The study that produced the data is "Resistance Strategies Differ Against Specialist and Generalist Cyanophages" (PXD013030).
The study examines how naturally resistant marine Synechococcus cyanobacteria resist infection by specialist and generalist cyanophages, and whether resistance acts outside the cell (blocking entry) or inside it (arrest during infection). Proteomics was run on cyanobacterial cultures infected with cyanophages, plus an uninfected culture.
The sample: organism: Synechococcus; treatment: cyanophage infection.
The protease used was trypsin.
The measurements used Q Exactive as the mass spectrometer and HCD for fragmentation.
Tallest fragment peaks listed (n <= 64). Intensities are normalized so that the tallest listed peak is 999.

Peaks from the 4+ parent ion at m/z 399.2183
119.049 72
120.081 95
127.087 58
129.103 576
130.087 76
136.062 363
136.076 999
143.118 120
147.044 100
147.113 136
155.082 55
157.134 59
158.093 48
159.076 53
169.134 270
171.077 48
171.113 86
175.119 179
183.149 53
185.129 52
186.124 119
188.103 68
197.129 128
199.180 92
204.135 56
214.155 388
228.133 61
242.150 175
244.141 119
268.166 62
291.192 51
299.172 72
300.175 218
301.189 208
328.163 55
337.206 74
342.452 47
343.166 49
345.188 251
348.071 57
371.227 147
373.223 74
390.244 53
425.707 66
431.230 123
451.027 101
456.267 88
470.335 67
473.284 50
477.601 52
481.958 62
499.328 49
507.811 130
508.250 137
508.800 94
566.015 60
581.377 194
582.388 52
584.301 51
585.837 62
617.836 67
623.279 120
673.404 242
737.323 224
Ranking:
1. YPVAM[+15.9949]ASGKPFKPGK, probability 99%
Formula: C74H116N18O19S
Monoisotopic mass: 1592.8385 Da
Precursor error: +3.5 ppm
Intensity explained: 39%
Backbone bonds with an ion: 9 of 14
Neutral mass: 1592.844 Da
Assignments:
119.049 72 ?
120.081 95 imm. F
127.087 58 ?
129.103 576 y1-H2O+
130.087 76 y1-NH3+
136.062 363 ?
136.076 999 imm. Y
143.118 120 ?
147.044 100 ?
147.113 136 y1+
155.082 55 ?
157.134 59 ?
158.093 48 ?
159.076 53 ?
169.134 270 ?
171.077 48 ?
171.113 86 ?
175.119 179 ?
183.149 53 ?
185.129 52 ?
186.124 119 y2-H2O+
188.103 68 ?
197.129 128 ?
199.180 92 ?
204.135 56 y2+
214.155 388 ?
228.133 61 ?
242.150 175 ?
244.141 119 ?
268.166 62 internal PVA
291.192 51 ?
299.172 72 ?
300.175 218 ?
301.189 208 y3+
328.163 55 ?
337.206 74 y6++
342.452 47 ?
343.166 49 ?
345.188 251 ?
348.071 57 ?
371.227 147 ?
373.223 74 internal KPF
390.244 53 ?
425.707 66 ?
431.230 123 b4+
451.027 101 ?
456.267 88 ?
470.335 67 ?
473.284 50 y9++
477.601 52 y14+++
481.958 62 ?
499.328 49 ?
507.811 130 ?
508.250 137 ?
508.800 94 y10++
566.015 60 ?
581.377 194 ?
582.388 52 ?
584.301 51 ?
585.837 62 y12-CH4SO++
617.836 67 y12++
623.279 120 ?
673.404 242 y6+
737.323 224 ?